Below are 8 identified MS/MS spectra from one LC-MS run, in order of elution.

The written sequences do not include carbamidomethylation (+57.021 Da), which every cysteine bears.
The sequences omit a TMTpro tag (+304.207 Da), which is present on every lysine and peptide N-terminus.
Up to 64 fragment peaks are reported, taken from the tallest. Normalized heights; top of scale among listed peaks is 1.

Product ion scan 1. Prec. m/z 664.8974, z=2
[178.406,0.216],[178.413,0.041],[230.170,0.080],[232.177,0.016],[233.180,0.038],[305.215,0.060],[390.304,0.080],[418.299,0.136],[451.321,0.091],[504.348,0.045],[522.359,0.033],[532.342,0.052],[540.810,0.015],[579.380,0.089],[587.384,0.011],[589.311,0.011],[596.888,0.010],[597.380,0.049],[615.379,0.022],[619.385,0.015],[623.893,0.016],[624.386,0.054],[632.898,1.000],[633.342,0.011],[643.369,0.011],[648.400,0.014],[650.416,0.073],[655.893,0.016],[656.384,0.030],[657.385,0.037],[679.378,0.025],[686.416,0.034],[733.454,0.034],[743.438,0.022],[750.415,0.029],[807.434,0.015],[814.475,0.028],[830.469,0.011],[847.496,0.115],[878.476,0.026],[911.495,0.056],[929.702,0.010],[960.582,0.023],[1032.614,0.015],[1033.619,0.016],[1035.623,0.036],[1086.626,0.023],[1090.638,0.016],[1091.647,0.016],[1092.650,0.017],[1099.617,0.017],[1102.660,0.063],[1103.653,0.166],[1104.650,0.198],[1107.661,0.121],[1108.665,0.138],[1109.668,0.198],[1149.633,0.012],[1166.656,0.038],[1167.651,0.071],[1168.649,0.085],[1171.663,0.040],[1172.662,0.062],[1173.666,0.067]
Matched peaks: 451.321 = y1 +K, 522.359 = y2 +A, 579.380 = y3 +G, 650.416 = y4 +A, 911.495 = y6 +NM(ox), 418.299 = b1 +I, 532.342 = b2 +N, 679.378 = b3 +M(ox), 750.415 = b4 +A, 807.434 = b5 +G, 878.476 = b6 +A, 733.454 = y5-CH4SO, 847.496 = y6-CH4SO, 615.379 = b3-CH4SO, 686.416 = b4-CH4SO, 743.438 = b5-CH4SO, 814.475 = b6-CH4SO, 390.304 = a1, 504.348 = a2, 632.898 = precursor-CH4SO 2+, 655.893 = precursor-H2O 2+, 656.384 = precursor-NH3 2+, 305.215 = intact tag
Potential peptides: {"INM(ox)AGAK": "probable", "LNM(ox)AGAK": "unlikely"}
The sequence fits with Ile and with Leu.
Mods: oxidation on M3 | Theoretical neutral mass: 1327.7779 Da | Intensity explained: 50%

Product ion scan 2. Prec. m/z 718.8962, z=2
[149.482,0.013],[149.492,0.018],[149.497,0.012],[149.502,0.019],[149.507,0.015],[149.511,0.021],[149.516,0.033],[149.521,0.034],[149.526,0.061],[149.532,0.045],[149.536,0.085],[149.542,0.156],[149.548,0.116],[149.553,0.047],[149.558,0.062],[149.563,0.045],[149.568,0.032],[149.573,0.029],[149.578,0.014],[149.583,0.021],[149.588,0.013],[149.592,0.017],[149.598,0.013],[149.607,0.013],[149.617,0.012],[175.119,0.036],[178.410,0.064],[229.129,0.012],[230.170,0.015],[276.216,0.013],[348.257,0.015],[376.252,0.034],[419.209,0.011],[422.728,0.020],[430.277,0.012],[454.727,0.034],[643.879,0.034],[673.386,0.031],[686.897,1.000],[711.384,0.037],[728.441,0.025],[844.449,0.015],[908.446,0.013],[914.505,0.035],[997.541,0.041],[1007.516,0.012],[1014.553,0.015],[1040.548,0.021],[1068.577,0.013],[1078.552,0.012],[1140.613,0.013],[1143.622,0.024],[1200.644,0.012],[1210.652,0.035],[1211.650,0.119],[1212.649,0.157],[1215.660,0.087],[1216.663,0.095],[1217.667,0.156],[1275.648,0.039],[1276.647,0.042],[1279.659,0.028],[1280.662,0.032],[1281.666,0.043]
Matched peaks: 175.119 = y1 +R, 430.277 = y4 +ALA, 728.441 = y7 +QAV, 914.505 = y9 +GE, 376.252 = b1 +A, 908.446 = b6, 1007.516 = b7 +V, 1078.552 = b8 +A, 229.129 = y2-NH3, 997.541 = y10-CH4SO, 844.449 = b6-CH4SO, 1014.553 = b8-CH4SO, 348.257 = a1, 686.897 = precursor-CH4SO 2+
Potential peptides: {"AM(ox)GEQAVALAR": "probable"}
Mods: oxidation on M2 | Theoretical neutral mass: 1435.7778 Da | Intensity explained: 38% | Protein: Propionyl-CoA carboxylase alpha chain, mitochondrial (PCCA, P05165) | Species: Homo sapiens

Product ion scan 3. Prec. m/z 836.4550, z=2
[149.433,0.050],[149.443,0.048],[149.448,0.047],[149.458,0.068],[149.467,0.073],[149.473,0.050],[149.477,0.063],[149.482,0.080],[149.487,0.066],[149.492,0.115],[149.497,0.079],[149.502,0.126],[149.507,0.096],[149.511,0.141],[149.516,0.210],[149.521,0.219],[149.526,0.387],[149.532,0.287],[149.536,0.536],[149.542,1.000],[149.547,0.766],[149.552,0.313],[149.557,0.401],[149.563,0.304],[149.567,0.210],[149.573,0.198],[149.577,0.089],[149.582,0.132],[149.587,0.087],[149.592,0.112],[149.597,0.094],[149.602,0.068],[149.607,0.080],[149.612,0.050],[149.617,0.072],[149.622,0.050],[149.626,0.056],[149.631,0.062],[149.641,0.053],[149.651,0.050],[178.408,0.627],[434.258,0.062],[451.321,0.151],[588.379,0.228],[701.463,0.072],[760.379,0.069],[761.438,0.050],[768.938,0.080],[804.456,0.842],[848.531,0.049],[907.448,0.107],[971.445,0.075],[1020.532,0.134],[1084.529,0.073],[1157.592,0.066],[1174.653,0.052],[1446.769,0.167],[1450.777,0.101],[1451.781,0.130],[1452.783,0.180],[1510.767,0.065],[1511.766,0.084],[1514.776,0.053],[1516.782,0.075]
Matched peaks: 451.321 = y1 +K, 588.379 = y2 +H, 701.463 = y3 +I, 848.531 = y4 +F, 434.258 = b1 +E, 971.445 = b5, 1084.529 = b6 +I, 1174.653 = y7-CH4SO, 760.379 = b4-CH4SO, 907.448 = b5-CH4SO, 1020.532 = b6-CH4SO, 1157.592 = b7-CH4SO, 804.456 = precursor-CH4SO 2+
Potential peptides: {"EM(ox)NEFIHK": "probable"}
Mods: oxidation on M2 | Theoretical neutral mass: 1670.8947 Da | Intensity explained: 19% | Protein: Arginine/serine-rich protein PNISR (PNISR, Q8TF01) | Species: Homo sapiens

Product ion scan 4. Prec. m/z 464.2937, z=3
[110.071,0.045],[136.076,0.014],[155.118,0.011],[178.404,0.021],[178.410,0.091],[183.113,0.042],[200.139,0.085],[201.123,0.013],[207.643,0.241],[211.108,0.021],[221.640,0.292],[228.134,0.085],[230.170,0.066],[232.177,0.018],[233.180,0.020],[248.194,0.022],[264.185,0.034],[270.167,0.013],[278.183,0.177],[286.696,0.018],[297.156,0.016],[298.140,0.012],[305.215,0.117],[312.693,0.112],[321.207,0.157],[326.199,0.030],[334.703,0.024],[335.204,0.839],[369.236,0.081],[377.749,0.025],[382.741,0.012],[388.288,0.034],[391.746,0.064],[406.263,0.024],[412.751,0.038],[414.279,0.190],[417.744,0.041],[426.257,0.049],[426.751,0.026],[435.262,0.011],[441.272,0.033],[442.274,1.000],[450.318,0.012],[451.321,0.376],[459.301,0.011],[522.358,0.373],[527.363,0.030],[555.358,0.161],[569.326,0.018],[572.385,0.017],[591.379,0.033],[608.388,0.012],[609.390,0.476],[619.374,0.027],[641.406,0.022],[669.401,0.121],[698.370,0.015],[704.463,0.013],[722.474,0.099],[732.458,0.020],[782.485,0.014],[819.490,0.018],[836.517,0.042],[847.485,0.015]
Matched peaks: 451.321 = y1 +K, 522.358 = y2 +A, 609.390 = y3 +S, 722.474 = y4 +L, 836.517 = y5 +N, 442.274 = b1 +H, 221.640 = b1 2+, 555.358 = b2 +L, 278.183 = b2 2+, 669.401 = b3 +N, 335.204 = b3 2+, 782.485 = b4 +L, 391.746 = b4 2+, 435.262 = b5 2+ +S, 591.379 = y3-H2O, 704.463 = y4-H2O, 819.490 = y5-NH3, 326.199 = b3-H2O 2+, 382.741 = b4-H2O 2+, 426.257 = b5-H2O 2+, 426.751 = b5-NH3 2+, 414.279 = a1, 527.363 = a2, 641.406 = a3, 183.113 = internal-LS-H2O, 200.139 = internal-LN-CO, 201.123 = internal-LS, 228.134 = internal-LN, 110.071 = imm H, 305.215 = intact tag
Potential peptides: {"HLNLSAK": "confident"}
Mods: only the fixed ones | Theoretical neutral mass: 1389.8589 Da | Intensity explained: 78%

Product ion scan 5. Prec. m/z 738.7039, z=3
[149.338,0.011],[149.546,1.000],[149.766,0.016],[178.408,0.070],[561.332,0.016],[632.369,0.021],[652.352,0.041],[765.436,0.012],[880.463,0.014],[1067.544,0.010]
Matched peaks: 652.352 = y6, 765.436 = y7 +L, 880.463 = y8 +D, 561.332 = b4, 632.369 = b5 +A
Potential peptides: {"AGGAASGGGGNSWDLPGSHVR": "probable"}
Mods: only the fixed ones | Theoretical neutral mass: 2213.0898 Da | Intensity explained: 9% | Protein: Ribose-5-phosphate isomerase (RPIA, P49247) | Species: Homo sapiens

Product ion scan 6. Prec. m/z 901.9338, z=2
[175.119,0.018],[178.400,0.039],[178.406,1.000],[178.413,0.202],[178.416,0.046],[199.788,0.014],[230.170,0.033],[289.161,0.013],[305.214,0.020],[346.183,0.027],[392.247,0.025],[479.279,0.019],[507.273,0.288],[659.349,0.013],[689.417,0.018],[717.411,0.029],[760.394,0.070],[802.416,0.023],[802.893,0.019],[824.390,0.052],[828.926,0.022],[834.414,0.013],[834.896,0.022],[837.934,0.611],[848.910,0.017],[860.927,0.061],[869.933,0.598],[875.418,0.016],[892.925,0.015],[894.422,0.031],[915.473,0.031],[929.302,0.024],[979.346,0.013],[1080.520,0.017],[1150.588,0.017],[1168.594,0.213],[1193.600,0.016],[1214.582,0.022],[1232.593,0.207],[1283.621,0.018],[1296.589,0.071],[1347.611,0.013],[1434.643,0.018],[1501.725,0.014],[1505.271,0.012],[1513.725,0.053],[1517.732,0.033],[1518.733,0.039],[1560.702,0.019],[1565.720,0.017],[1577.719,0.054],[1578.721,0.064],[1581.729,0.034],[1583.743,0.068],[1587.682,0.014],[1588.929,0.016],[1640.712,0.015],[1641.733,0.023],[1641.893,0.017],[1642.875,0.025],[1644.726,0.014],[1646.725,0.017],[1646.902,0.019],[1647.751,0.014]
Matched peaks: 175.119 = y1 +R, 289.161 = y2 +N, 824.390 = y7, 1296.589 = y11, 392.247 = b1 +S, 507.273 = b2 +D, 717.411 = b4 +PL, 1080.520 = b7 +M(ox)DT, 1193.600 = b8 +L, 659.349 = y6-CH4SO, 760.394 = y7-CH4SO, 875.418 = y8-CH4SO, 1232.593 = y11-CH4SO, 1347.611 = y12-CH4SO, 915.473 = b6-CH4SO, 479.279 = a2, 689.417 = a4, 869.933 = precursor-CH4SO 2+, 892.925 = precursor-H2O 2+, 305.214 = intact tag
Potential peptides: {"SDPLM(ox)DTLSSM(ox)NR": "probable"}
Mods: oxidation on M5 and oxidation on M11 | Theoretical neutral mass: 1801.8511 Da | Intensity explained: 33% | Protein: Putative E3 ubiquitin-protein ligase UBR7 (UBR7, Q8N806) | Species: Homo sapiens

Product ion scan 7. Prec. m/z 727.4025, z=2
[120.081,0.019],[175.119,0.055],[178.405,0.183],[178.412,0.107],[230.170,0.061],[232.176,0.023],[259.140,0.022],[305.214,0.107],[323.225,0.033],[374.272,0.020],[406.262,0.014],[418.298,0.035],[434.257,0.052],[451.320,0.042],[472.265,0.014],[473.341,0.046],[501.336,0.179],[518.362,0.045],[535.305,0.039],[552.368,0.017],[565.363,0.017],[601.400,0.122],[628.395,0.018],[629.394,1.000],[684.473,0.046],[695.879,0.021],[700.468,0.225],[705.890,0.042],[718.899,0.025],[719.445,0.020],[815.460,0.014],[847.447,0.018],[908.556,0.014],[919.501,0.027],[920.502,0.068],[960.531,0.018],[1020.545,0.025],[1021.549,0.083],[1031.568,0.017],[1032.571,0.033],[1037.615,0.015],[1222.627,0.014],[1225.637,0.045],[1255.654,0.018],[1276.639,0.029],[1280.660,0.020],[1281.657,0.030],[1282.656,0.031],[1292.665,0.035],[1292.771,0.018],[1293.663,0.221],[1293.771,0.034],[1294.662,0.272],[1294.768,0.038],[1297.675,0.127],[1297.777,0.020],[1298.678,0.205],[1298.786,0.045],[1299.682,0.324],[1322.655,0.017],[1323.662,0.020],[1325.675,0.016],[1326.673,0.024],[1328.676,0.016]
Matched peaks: 175.119 = y1 +R, 919.501 = y8, 1020.545 = y9 +T, 434.257 = b1 +E, 535.305 = b2 +T, 847.447 = b5 +PQS, 960.531 = b6 +L, 1031.568 = b7 +A, 259.140 = y2-NH3, 406.262 = a1, 120.081 = imm F, 305.214 = intact tag
Potential peptides: {"ETPQSLAFTR": "probable"}
Mods: only the fixed ones | Theoretical neutral mass: 1452.7897 Da | Intensity explained: 9% | Protein: Tight junction protein 2 (TJP2, Q9UDY2) | Species: Homo sapiens

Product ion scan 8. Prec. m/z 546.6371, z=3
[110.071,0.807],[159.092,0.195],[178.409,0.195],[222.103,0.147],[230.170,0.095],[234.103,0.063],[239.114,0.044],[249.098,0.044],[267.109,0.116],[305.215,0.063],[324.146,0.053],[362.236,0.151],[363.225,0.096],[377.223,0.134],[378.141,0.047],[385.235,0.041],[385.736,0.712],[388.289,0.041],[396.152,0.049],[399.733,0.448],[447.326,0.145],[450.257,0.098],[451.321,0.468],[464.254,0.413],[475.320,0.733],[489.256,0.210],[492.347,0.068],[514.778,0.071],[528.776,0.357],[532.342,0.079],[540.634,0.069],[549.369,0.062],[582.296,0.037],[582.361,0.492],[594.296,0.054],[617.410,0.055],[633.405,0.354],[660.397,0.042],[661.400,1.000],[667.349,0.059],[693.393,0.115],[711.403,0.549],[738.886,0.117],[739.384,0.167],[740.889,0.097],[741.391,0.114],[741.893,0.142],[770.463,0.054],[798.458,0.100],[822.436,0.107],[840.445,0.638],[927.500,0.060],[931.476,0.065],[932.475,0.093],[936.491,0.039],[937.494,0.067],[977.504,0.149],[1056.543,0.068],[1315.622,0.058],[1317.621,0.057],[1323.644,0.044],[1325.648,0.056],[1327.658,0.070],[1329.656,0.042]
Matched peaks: 451.321 = y1 +K, 582.361 = y2 +M, 711.403 = y3 +E, 840.445 = y4 +E, 977.504 = y5 +H, 489.256 = y5 2+, 582.296 = y6 2+ +W, 362.236 = b1 +G, 475.320 = b2 +L, 661.400 = b3 +W, 798.458 = b4 +H, 399.733 = b4 2+, 927.500 = b5 +E, 464.254 = b5 2+, 1056.543 = b6 +E, 528.776 = b6 2+, 594.296 = b7 2+ +M, 693.393 = y3-H2O, 822.436 = y4-H2O, 447.326 = a2, 633.405 = a3, 770.463 = a4, 540.634 = precursor-H2O 3+, 239.114 = internal-HE-CO, 249.098 = internal-HE-H2O, 267.109 = internal-HE, 324.146 = internal-WH, 378.141 = internal-HEE-H2O, 396.152 = internal-HEE, 110.071 = imm H, 159.092 = imm W, 305.215 = intact tag
Potential peptides: {"GLWHEEMK": "confident"}
Mods: only the fixed ones | Theoretical neutral mass: 1636.8892 Da | Intensity explained: 71% | Protein: Ribonucleoside-diphosphate reductase large subunit (RRM1, P23921) | Species: Homo sapiens

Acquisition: The sample was taken from Homo sapiens. Sample details: strain: HCT116; material: cell lysate; extract: soluble fraction after 48-58 °C heat gradient; multiplexed treatments: water control, O-acetyl-ADP-ribose, ADP-ribose, nicotinamide, NAD, AMP (1 mM each). Proteins were subjected to digestion with trypsin. MS instrument: Orbitrap Fusion Lumos | fragmentation: HCD.